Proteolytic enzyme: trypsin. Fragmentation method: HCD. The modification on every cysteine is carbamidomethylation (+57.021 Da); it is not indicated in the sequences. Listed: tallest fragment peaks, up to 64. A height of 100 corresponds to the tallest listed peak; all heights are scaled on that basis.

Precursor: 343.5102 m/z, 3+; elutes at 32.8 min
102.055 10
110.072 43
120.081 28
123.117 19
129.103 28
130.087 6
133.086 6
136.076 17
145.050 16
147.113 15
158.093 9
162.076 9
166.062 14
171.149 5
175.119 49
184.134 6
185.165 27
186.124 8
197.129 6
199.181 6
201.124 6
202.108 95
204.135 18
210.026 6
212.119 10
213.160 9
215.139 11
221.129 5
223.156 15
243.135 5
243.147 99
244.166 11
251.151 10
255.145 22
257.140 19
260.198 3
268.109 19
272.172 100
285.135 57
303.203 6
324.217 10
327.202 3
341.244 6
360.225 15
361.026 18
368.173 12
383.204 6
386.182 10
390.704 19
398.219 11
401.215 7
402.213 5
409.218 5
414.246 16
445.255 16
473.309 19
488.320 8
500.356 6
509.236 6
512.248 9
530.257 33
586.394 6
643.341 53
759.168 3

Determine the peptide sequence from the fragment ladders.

Precursor m/z = 343.5102, charge = 3+, neutral mass = 1027.509 Da.

y series, reading in from the C-terminus, initial value water plus a proton (19.018):
y1 175.119: +156.101 = R
y2 272.172: +97.053 = P
y3 401.215: +129.043 = E
y4 530.257: +129.042 = E
y5 643.341: +113.084 = L/I
From the last y ion to the intact peptide (MH+): 385.18 = an unread stretch

Sequence with mass gaps: {385.18}LEEPR. Leu and Ile weigh the same, so both are written L.

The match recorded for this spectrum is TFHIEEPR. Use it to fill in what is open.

TFH weighs 385.175, for the gap of 385.18.
Its calculated mass is 1027.509 Da, and the precursor gives 1027.509.

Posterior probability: 99%
Assigned peaks:
ion	m/z
y1 +R	175.119
y2 +P	272.172
y3 +E	401.215
y4 +E	530.257
y5 +I	643.341
y6++ +H	390.704
b3 +TFH	386.182
y1-NH3	158.093
y2-NH3	255.145
y3-H2O	383.204
y4-H2O	512.248
b3-H2O	368.173
a2	221.129
internal-FHI	398.219
internal-HIEE	509.236
immonium E	102.055
immonium H	110.072
immonium F	120.081
Likely interfering peptide: VLIGVGK/2 at m/z 343.23, with y1 147.113, y2 204.135, b2 213.160, y3 303.203, y4 360.225, y5 473.309, y6 586.394